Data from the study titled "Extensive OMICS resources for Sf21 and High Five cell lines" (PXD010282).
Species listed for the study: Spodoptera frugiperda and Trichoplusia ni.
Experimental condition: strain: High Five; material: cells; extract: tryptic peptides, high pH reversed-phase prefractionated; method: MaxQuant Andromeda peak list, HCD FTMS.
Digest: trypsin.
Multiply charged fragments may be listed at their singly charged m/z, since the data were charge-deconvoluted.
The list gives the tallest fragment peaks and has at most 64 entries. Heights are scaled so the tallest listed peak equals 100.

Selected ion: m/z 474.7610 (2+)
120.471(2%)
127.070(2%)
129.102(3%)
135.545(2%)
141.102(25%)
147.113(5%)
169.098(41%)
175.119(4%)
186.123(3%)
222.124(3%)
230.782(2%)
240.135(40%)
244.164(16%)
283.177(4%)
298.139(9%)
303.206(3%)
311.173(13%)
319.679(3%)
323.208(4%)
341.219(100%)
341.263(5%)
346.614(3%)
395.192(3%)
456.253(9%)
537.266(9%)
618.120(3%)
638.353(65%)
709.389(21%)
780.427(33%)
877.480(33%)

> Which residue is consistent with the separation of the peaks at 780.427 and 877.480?
The distance between the peaks is 97.053, which fits the residue mass of proline (P), 97.053.

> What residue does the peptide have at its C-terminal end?
That is lysine (K).

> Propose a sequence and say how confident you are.
APAAPAEPPK (prob. 99%)

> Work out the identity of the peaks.
147.113 → y1+
244.164 → y2+
341.219 → y3+
638.353 → y6+
319.679 → y6++
709.389 → y7+
780.427 → y8+
877.480 → y9+
169.098 → b2+
240.135 → b3+
311.173 → b4+
129.102 → y1-H2O+
323.208 → y3-H2O+
222.124 → b3-H2O+
141.102 → a2+
283.177 → a4+
298.139 → internal-PAE
395.192 → internal-PAEP
537.266 → internal-PAAPAE

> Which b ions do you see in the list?
b2, b3 and b4.

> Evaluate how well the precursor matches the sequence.
The calculated m/z comes out at 474.7611, for an error of -0.2 ppm.